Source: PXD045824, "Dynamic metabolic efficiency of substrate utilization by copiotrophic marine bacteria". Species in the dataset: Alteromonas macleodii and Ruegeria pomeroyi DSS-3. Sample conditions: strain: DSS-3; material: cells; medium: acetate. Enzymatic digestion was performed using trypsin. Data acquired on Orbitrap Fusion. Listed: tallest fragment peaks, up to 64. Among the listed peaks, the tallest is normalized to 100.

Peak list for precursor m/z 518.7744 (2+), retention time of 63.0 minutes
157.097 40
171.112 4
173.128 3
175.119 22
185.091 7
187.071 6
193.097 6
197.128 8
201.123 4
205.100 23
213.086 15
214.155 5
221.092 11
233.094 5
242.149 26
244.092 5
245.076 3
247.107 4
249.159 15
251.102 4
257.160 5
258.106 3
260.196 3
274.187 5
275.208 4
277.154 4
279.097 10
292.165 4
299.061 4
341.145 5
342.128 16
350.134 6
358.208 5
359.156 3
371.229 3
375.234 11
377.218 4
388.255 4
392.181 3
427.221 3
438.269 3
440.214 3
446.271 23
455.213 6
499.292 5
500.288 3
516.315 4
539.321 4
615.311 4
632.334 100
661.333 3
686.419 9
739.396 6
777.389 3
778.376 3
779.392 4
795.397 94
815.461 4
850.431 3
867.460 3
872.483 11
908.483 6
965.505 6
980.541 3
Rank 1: AGLYDAATVR
Estimated confidence: 99%
Calculated mass: 1035.5349 Da
Explained intensity: 61%
Protein match: Carbon monoxide dehydrogenase, large subunit (coxL-1, Q5LT95)
Position in protein: 481-490
Organism: Ruegeria pomeroyi
Observed mass: 1035.534 Da
Fragment ions:
157.097 40 n/a
171.112 4 internal GL
173.128 3 internal TV-CO
175.119 22 y1+
185.091 7 n/a
187.071 6 internal DA
193.097 6 n/a
197.128 8 n/a
201.123 4 internal TV
205.100 23 n/a
213.086 15 n/a
214.155 5 a3+
221.092 11 n/a
233.094 5 n/a
242.149 26 b3+
244.092 5 n/a
245.076 3 n/a
247.107 4 n/a
249.159 15 internal LY-CO
251.102 4 internal YD-CO
257.160 5 y2-NH3+
258.106 3 internal DAA
260.196 3 n/a
274.187 5 y2+
275.208 4 n/a
277.154 4 internal LY
279.097 10 internal YD
292.165 4 n/a
299.061 4 n/a
341.145 5 n/a
342.128 16 n/a
350.134 6 internal YDA
358.208 5 y3-NH3+
359.156 3 internal DAAT
371.229 3 n/a
375.234 11 y3+
377.218 4 n/a
388.255 4 n/a
392.181 3 internal LYD
427.221 3 n/a
438.269 3 n/a
440.214 3 n/a
446.271 23 y4+
455.213 6 n/a
499.292 5 y5-H2O+
500.288 3 n/a
516.315 4 n/a
539.321 4 n/a
615.311 4 y6-NH3+
632.334 100 y6+
661.333 3 n/a
686.419 9 n/a
739.396 6 n/a
777.389 3 y7-H2O+
778.376 3 y7-NH3+
779.392 4 n/a
795.397 94 y7+
815.461 4 n/a
850.431 3 n/a
867.460 3 n/a
872.483 11 n/a
908.483 6 y8+
965.505 6 y9+
980.541 3 n/a